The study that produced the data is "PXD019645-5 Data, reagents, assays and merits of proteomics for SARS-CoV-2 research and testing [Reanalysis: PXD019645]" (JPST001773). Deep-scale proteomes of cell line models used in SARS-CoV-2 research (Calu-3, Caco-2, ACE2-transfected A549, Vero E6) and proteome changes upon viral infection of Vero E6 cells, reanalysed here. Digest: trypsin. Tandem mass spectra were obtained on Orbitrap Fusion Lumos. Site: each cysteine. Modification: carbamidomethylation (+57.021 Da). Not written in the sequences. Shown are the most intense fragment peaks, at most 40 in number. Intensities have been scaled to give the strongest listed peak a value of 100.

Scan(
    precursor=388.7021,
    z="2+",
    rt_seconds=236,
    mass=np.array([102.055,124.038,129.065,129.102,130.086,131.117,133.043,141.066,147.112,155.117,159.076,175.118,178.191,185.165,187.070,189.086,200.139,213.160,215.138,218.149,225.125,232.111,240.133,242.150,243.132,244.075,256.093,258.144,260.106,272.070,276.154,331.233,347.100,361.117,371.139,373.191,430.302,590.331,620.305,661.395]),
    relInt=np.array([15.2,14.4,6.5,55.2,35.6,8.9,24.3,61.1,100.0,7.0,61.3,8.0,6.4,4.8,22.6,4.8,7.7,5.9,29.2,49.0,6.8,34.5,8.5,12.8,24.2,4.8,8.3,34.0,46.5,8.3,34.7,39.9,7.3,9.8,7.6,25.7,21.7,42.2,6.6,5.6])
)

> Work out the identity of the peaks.
147.11 = y1 | 218.15 = y2 | 331.23 = y3 | 430.30 = y4 | 590.33 = y5 | 187.07 = b2 | 347.10 = b3 | 129.10 = y1-H2O | 130.09 = y1-NH3 | 200.14 = y2-H2O | 159.08 = a2 | 185.17 = internal VL-CO | 213.16 = internal VL | 232.11 = internal CV-CO | 260.11 = internal CV | 373.19 = internal CVL | 102.06 = imm. E | 133.04 = imm. C(cam)

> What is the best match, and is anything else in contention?
GECVLAK 0.98

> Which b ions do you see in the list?
b2 and b3.